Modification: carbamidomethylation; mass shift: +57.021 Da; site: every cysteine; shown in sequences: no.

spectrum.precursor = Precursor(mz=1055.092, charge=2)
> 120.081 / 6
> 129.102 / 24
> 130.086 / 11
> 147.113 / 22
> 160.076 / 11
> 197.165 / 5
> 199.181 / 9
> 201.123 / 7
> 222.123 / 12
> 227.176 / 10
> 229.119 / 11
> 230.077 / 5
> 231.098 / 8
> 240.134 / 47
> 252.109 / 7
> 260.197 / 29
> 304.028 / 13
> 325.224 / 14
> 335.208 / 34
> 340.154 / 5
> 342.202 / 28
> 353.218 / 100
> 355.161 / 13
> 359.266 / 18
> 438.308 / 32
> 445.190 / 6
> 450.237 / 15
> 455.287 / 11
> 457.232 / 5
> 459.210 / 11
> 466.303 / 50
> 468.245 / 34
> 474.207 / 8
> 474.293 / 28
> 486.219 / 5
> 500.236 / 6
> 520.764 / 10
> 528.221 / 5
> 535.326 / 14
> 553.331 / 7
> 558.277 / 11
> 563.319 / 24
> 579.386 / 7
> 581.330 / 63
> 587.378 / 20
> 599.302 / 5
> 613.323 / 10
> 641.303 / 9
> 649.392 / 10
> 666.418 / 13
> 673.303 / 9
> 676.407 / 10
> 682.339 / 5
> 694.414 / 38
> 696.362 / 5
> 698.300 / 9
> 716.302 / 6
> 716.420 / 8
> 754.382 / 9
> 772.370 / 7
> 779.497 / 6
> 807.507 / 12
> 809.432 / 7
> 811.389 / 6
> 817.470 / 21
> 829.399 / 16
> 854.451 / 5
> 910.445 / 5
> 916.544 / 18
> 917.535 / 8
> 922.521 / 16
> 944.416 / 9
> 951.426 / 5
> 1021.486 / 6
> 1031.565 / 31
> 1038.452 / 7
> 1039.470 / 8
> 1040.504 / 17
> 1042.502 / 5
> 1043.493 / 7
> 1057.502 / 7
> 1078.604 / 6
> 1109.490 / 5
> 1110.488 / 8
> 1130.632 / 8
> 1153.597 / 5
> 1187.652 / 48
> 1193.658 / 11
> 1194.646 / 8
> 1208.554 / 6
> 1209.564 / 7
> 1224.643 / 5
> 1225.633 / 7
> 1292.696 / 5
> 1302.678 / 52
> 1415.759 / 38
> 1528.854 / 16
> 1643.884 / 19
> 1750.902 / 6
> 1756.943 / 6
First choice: [Gln->pyro-Glu]-QKIIDLLDGVDVTEIDVLK
Confidence: 99%
PTMs: cyclisation to pyroglutamate on the N-terminus | Formula: C95H161N21O32 | Intensity explained: 69% | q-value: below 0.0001 | Protein's organism: Helicobacter cinaedi | Neutral mass: 2108.169 Da
Fragment ions:
b3 353.22
b5 581.33
y12 1302.68
b4 466.30
y11 1187.65
b2 240.13
y13 1415.76
b6 694.41
b3-H2O 335.21
a4 438.31
y9 1031.57
y2 260.20
y4 474.29
int. IID 342.20
b5-H2O 563.32
y1-H2O 129.10
y1 147.11
y7 817.47
y5 587.38
y15 1643.88
y3 359.27
y8 916.54
b8 922.52
y14 1528.85
a3 325.22
a6 666.42
b7 807.51
b2-H2O 222.12
y1-NH3 130.09
int. TEID 459.21
int. ID 229.12
int. IIDL 455.29
b6-H2O 676.41
int. II 227.18
int. II-CO 199.18
y6 716.42
y10 1130.63
int. TE 231.10
b15-H2O^2 809.43
int. VT 201.12
b10 1078.60
y16 1756.94
b16 1750.90
int. DVTE 445.19
int. DLLD 457.23

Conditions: Species sampled: Helicobacter cinaedi CCUG 18818 = ATCC BAA-847. Recorded for this sample: strain: ATCC BAA-847. Proteins were cut into peptides with trypsin. The spectra were recorded on Q Exactive HF.